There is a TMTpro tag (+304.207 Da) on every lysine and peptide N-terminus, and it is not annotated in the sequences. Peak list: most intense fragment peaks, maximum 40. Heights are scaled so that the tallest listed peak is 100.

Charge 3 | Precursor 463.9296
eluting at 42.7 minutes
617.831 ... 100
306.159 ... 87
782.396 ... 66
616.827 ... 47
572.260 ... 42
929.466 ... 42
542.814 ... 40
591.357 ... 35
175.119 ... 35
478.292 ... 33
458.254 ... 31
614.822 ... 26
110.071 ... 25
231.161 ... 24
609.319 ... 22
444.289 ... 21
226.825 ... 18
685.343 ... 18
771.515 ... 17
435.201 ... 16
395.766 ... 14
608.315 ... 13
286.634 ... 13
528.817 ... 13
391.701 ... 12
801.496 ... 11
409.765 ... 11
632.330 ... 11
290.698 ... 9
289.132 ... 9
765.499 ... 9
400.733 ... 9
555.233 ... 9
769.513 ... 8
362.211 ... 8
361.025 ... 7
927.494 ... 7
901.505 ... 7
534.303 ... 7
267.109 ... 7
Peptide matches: {"RFPLHEMR": 0.99}
Chemical formula: C56[13C]7H101N17[15N]2O14S
Theoretical neutral mass: 1388.7672 Da
Mass error: -0.1 ppm
What each peak is:
175.119	y1+
306.159	y2+
435.201	y3+
572.260	y4+
286.634	y4++
685.343	y5+
782.396	y6+
391.701	y6++
929.466	y7+
231.161	b1++
409.765	b4++
478.292	b5++
542.814	b6++
289.132	y2-NH3+
555.233	y4-NH3+
591.357	b2-NH3+
801.496	b4-NH3+
534.303	b6-NH3++
458.254	precursor-NH3+++
267.109	internal HE
110.071	imm H

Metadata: Enzyme used for proteolysis: trypsin. Run on Orbitrap Fusion Lumos.